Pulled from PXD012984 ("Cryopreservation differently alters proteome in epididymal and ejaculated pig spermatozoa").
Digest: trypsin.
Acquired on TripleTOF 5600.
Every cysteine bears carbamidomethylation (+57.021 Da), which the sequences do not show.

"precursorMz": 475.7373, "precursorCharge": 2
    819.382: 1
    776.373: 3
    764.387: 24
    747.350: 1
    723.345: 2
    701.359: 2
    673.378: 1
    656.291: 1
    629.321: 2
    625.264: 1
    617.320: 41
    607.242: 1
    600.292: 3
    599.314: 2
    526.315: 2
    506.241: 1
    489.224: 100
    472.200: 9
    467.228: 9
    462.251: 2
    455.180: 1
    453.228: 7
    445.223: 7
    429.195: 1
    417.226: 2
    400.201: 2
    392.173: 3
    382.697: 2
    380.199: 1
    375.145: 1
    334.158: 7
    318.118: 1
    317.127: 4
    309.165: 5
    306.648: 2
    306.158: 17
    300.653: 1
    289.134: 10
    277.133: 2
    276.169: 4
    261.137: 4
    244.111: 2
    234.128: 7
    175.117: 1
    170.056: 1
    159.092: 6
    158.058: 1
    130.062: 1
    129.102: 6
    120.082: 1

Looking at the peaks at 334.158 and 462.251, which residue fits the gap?
Taking the difference yields 128.093, in agreement with lysine (K), residue mass 128.095.

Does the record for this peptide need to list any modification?
None to report.

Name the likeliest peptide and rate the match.
1) WFKPGCR (99%)

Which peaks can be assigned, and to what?
immonium F (120.082), immonium W (159.092), y1 (175.117), internal FK (276.169), y5-17(2+) (300.653), a2 (306.158), y5(2+) (309.165), y2-17 (318.118), b2 (334.158), y3-17 (375.145), y6(2+) (382.697), y3 (392.173), b3-17 (445.223), b3 (462.251), prec-17(2+) (467.228), y4-17 (472.200), y4 (489.224), y5-17 (600.292), y5 (617.320), y6-17 (747.350), y6 (764.387)

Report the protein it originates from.
Zonadhesin (ZAN, Q28983), residues 1139 to 1145; the same sequence is also encoded elsewhere (other genes: 8).

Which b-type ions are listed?
b2 and b3.

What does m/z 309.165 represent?
The peak at m/z 309.165 comes from y5(2+), that is, the last 5 residues (KPGCR), charge 2+.